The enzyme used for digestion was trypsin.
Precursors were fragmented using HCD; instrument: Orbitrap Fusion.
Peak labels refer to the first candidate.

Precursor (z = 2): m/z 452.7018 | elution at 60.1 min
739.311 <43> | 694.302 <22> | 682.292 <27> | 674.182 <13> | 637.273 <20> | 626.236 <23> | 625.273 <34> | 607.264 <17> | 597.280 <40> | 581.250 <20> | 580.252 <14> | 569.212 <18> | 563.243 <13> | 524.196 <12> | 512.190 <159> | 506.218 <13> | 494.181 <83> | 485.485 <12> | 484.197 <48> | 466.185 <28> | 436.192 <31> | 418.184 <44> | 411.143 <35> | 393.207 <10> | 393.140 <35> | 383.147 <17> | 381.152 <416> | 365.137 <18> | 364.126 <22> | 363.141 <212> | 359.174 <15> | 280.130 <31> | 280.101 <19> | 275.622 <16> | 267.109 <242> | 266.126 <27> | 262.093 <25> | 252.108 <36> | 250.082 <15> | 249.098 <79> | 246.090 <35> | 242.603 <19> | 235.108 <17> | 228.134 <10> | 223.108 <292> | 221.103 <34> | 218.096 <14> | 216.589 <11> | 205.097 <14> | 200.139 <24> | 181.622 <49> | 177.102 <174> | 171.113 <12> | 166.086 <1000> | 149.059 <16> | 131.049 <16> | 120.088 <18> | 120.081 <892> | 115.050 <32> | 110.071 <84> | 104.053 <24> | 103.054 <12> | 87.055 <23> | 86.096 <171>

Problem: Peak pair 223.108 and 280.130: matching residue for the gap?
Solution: With a residue mass of 57.021, glycine (G) matches the gap of 57.022.

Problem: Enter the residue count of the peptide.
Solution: It has 8 residues.

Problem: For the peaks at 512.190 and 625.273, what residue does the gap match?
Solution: Observed difference: 113.083. Matching residue: leucine or isoleucine (L/I). Residue mass: 113.084.

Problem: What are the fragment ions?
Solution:
- y1, 166.086
- y2, 223.108
- y3, 280.130
- y4, 393.207
- b2, 267.109
- b3, 381.152
- b4, 512.190
- b5, 625.273
- b6, 682.292
- b7, 739.311
- y2-H2O, 205.097
- b2-H2O, 249.098
- b3-H2O, 363.141
- b3-NH3, 364.126
- b4-H2O, 494.181
- b5-H2O, 607.264
- a4, 484.197
- a5, 597.280
- int. GG, 115.050
- int. LG, 171.113
- int. NM-CO, 218.096
- int. LGG, 228.134
- int. NM, 246.090
- int. HN, 252.108
- int. NML, 359.174
- int. HNM, 383.147
- Imm-L/I, 86.096
- Imm-N, 87.055
- Imm-M, 104.053
- Imm-H, 110.071
- Imm-F, 120.081

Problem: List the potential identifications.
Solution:
1. EHNMLGGF (99%)

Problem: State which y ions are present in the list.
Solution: y1, y2, y3 and y4.

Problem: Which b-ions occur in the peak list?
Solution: b2, b3, b4, b5, b6 and b7.

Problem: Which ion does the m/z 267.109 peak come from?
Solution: Assignment for m/z 267.109: b2, i.e. the first 2 residues (EH), charge 1+.